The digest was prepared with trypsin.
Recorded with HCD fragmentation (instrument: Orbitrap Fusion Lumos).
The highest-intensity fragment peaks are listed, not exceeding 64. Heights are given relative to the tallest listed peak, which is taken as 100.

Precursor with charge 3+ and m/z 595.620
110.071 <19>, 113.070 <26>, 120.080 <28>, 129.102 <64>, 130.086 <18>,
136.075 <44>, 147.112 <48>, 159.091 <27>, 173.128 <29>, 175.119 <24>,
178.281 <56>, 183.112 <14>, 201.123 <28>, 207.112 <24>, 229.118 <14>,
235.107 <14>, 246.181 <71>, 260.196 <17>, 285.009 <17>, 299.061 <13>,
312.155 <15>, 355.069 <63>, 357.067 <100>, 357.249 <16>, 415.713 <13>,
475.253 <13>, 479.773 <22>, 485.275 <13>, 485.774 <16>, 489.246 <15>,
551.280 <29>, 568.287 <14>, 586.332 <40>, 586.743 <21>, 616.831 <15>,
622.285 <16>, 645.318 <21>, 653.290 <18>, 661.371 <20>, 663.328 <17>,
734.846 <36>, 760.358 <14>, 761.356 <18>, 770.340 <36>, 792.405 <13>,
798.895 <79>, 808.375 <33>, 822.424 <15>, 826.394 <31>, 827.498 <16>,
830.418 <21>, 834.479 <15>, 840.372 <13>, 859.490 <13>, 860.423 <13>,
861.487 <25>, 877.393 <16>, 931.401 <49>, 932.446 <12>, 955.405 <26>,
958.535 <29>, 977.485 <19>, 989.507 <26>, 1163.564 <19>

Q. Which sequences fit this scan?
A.
#1 GMKDRLEFWC[+57.0215]TDVK, 99%

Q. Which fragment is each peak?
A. 120.080 Imm-F, 129.102 y1-H2O, 130.086 y1-NH3, 147.112 y1, 159.091 Imm-W, 246.181 y2, 415.713 b7(2+), 489.246 b8(2+), 622.285 y5, 653.290 b10-H2O(2+), 734.846 y11(2+), 770.340 b12(2+), 798.895 y12(2+), 830.418 b7, 977.485 b8, 1163.564 b9

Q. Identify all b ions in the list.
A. b7, b8, b9 and b12.

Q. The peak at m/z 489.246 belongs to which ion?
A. m/z 489.246 is labelled b8(2+), which refers to the first 8 residues (GMKDRLEF), charge 2+.